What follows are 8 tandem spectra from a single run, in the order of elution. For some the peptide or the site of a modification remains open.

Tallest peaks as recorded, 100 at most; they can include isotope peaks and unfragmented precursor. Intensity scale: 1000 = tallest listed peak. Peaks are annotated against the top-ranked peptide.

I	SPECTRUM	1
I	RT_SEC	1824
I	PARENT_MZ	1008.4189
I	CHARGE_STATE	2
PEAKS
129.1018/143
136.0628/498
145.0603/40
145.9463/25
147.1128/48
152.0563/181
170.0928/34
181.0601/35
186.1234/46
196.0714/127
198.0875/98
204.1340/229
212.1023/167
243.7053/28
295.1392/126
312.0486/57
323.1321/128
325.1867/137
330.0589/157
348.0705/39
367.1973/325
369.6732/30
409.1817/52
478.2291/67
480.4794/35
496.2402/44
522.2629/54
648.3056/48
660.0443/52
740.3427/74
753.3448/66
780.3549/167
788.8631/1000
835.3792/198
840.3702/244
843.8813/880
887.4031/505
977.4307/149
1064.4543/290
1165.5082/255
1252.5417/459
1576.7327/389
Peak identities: 147.1128 = y1 +K, 204.1340 = y2 +G, 367.1973 = y3 +Y, 496.2402 = y4 +E, 753.3448 = y6 +EQ, 840.3702 = y7 +S, 977.4307 = y8 +H, 1064.4543 = y9 +S, 1165.5082 = y10 +T, 1252.5417 = y11 +S, 740.3427 = y13++ +NL, 1576.7327 = y14 +P, 788.8631 = y14++, 145.0603 = b2 +GS, 129.1018 = y1-H2O, 186.1234 = y2-H2O, 478.2291 = y4-H2O, 780.3549 = y14-NH3++, 843.8813 = y15-H2O++, 887.4031 = y16-H3PO4++, 212.1023 = int. PN, 325.1867 = int. PNL
Proposed peptide: GSS[Phospho]QPNLSTSHSEQEYGK [probable]

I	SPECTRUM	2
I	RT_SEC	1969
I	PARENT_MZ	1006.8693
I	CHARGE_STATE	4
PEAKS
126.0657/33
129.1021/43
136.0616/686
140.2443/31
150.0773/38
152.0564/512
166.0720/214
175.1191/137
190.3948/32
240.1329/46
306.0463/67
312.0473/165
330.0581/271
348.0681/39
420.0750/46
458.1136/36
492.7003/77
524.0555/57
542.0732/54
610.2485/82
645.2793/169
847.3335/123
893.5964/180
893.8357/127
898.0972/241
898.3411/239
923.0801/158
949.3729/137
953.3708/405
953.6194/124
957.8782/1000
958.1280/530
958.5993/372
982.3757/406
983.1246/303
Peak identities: 175.1191 = y1 +R, 645.2793 = y5, 847.3335 = y7 +SD, 492.7003 = y8++ +H, 240.1329 = b2 +[Gln->pyro-Glu]-QK, 898.3411 = b8, 982.3757 = p-H3PO4++++
Proposed peptide: [Gln->pyro-Glu]-QKPESDDDS[Phospho]DRENKGEDTEMQNDS[Phospho]FHSDSHMDR [outside chance] or [Gln->pyro-Glu]-QKPESDDDSDRENKGEDT[Phospho]EMQNDS[Phospho]FHSDSHMDR [outside chance] or [Gln->pyro-Glu]-QKPESDDDS[Phospho]DRENKGEDT[Phospho]EMQNDSFHSDSHMDR [outside chance]
The doubt is over which residue is modified.

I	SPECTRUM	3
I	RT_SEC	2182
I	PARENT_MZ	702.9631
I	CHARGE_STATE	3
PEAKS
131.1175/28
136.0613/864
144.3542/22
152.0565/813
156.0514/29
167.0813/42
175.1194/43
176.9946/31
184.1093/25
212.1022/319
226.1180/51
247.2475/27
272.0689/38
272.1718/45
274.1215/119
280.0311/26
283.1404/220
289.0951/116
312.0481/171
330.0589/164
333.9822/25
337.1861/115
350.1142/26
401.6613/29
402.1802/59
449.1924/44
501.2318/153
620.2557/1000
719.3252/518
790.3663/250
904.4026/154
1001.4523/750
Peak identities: 175.1194 = y1 +R, 449.1924 = y3 +C[Carbamidomethyl]N, 620.2557 = y5 +GN, 719.3252 = y6 +V, 790.3663 = y7 +A, 904.4026 = y8 +N, 1001.4523 = y9 +P, 501.2318 = y9++, 274.1215 = b2 +LC[Carbamidomethyl], 402.1802 = b3 +Q, 184.1093 = int. PN-CO, 212.1022 = int. PN, 283.1404 = int. PNA, 289.0951 = int. C[Carbamidomethyl]Q
Proposed peptide: LC[Carbamidomethyl]QC[Carbamidomethyl]SDNIDPNAVGNC[Carbamidomethyl]NR [secure]

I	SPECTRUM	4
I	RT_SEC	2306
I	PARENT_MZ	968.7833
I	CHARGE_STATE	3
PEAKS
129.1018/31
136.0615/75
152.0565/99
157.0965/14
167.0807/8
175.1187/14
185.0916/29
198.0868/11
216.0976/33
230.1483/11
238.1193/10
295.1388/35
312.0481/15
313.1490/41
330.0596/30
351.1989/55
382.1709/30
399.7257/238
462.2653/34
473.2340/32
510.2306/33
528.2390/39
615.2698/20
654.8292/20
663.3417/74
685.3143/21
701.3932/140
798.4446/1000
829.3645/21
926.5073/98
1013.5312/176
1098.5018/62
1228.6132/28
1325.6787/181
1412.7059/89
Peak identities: 175.1187 = y1 +R, 462.2653 = y4 +SSL, 701.3932 = y7 +PAA, 351.1989 = y7++, 798.4446 = y8 +P, 399.7257 = y8++, 926.5073 = y9 +Q, 1013.5312 = y10 +S, 1228.6132 = y12 +SQ, 1325.6787 = y13 +P, 663.3417 = y13++, 1412.7059 = y14 +S, 230.1483 = b2 +TK, 473.2340 = b4 +DQ, 685.3143 = b6 +PD, 829.3645 = b8 +GS, 654.8292 = y13-NH3++, 1098.5018 = b11-H3PO4, 157.0965 = int. SP-CO, 167.0807 = int. SP-H2O, 185.0916 = int. SP, 198.0868 = int. QS-H2O, 216.0976 = int. QS, 295.1388 = int. QSP-H2O, 313.1490 = int. QSP, 528.2390 = int. PSQSQ
Proposed peptide: TKDQPDGSSLS[Phospho]PAQSPSQSQPPAASSLR [favoured] or TKDQPDGSS[Phospho]LSPAQSPSQSQPPAASSLR [outside chance]
The doubt is over which residue is modified.

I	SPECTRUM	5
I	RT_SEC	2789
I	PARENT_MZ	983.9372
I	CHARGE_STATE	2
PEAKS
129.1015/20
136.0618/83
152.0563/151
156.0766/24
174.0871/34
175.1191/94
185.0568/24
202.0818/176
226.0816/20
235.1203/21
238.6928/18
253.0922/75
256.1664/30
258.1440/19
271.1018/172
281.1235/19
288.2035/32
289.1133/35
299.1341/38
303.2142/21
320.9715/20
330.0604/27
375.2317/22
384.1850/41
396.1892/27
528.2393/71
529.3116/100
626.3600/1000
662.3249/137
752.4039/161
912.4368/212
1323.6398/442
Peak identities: 175.1191 = y1 +R, 288.2035 = y2 +I, 375.2317 = y3 +S, 529.3116 = y5 +PG, 626.3600 = y6 +P, 202.0818 = b2 +NS, 289.1133 = b3 +S, 752.4039 = y8-H3PO4, 912.4368 = y9-H3PO4, 1323.6398 = y13-H3PO4, 662.3249 = y13-H3PO4++, 185.0568 = b2-NH3, 271.1018 = b3-H2O, 384.1850 = b4-H2O, 528.2393 = b6-H2O, 174.0871 = a2, 258.1440 = int. SLG, 281.1235 = int. PSN-H2O, 299.1341 = int. PSN
Proposed peptide: NSSLGSPSNLC[Carbamidomethyl]GS[Phospho]PPGSIR [secure]

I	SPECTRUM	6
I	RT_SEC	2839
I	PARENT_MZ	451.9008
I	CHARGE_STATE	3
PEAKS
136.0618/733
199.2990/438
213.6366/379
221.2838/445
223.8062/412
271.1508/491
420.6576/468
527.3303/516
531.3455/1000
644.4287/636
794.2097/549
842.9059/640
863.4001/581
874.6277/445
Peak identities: 531.3455 = y5, 644.4287 = y6 +L, 271.1508 = b2 +RN
Proposed peptide: RNSGS[Phospho]QLASLLK [uncertain] or RNS[Phospho]GSQLASLLK [outside chance]
The doubt is over which residue is modified.

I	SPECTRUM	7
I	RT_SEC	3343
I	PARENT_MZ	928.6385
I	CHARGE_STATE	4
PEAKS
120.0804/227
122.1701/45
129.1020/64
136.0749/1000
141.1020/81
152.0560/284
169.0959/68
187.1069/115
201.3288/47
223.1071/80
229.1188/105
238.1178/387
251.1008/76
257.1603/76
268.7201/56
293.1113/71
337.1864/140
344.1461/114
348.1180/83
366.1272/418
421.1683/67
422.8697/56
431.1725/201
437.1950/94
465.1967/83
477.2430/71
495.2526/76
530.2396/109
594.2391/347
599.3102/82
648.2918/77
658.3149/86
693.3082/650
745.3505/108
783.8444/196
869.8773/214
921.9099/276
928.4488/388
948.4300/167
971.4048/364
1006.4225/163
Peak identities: 251.1008 = b2 +YS, 366.1272 = b3 +D, 465.1967 = b4 +V, 594.2391 = b5 +E, 693.3082 = b6 +V, 948.4300 = b9 +PAS, 129.1020 = y1-H2O, 257.1603 = y2-H2O, 783.8444 = y13-H3PO4++, 869.8773 = y15-H3PO4++, 1006.4225 = y18-H3PO4++, 348.1180 = b3-H2O, 223.1071 = a2, 141.1020 = int. PA-CO, 169.0959 = int. PA, 187.1069 = int. SV, 229.1188 = int. VE, 344.1461 = int. DVE, 421.1683 = int. FASD, 120.0804 = imm F, 136.0749 = imm Y
Proposed peptide: YSDVEVPASVTGYSFASDGDSGTC[Carbamidomethyl]S[Phospho]PLRHS[Phospho]FQK [outside chance] or YSDVEVPASVTGYSFASDGDS[Phospho]GTC[Carbamidomethyl]S[Phospho]PLRHSFQK [outside chance] or YSDVEVPASVTGYSFASDGDS[Phospho]GTC[Carbamidomethyl]SPLRHS[Phospho]FQK [outside chance] or YSDVEVPASVTGYSFASDGDSGT[Phospho]C[Carbamidomethyl]S[Phospho]PLRHSFQK [outside chance]
The doubt is over which residue is modified.

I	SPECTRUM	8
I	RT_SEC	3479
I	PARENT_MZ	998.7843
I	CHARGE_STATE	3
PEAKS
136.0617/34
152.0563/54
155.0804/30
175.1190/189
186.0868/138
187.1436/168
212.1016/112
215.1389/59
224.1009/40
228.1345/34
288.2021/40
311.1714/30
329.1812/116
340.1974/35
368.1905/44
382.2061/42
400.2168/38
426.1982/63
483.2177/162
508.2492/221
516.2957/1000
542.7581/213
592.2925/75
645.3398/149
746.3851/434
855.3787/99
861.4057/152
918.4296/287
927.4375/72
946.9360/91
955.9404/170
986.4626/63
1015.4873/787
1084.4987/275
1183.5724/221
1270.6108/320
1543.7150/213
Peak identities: 175.1190 = y1 +R, 288.2021 = y2 +I, 516.2957 = y4 +PM, 645.3398 = y5 +E, 746.3851 = y6 +T, 861.4057 = y7 +D, 918.4296 = y8 +G, 1015.4873 = y9 +P, 508.2492 = y9++, 215.1389 = b2 +TL, 329.1812 = b3 +N, 400.2168 = b4 +A, 986.4626 = b10, 1084.4987 = y10-H3PO4, 542.7581 = y10-H3PO4++, 1183.5724 = y11-H3PO4, 592.2925 = y11-H3PO4++, 1270.6108 = y12-H3PO4, 1543.7150 = y15-H3PO4, 927.4375 = y18-H3PO4++, 955.9404 = y19-H3PO4++, 311.1714 = b3-H2O, 382.2061 = b4-H2O, 855.3787 = b9-H2O, 187.1436 = a2, 155.0804 = int. GP, 186.0868 = int. NA, 212.1016 = int. PN, 228.1345 = int. LN, 368.1905 = int. GPNV, 426.1982 = int. PNVD, 483.2177 = int. PNVDG
Proposed peptide: TLNAEGTDALGPNVDGTSVS[Phospho]PGDTEPMIR [secure]

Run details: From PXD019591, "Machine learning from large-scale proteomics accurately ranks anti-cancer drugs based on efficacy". Taxonomy: Homo sapiens. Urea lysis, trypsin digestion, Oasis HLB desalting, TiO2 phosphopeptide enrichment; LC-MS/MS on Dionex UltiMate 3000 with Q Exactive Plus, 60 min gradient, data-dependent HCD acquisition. Sample details: material: cancer cell line. Protease: trypsin. MS used: Q Exactive Plus.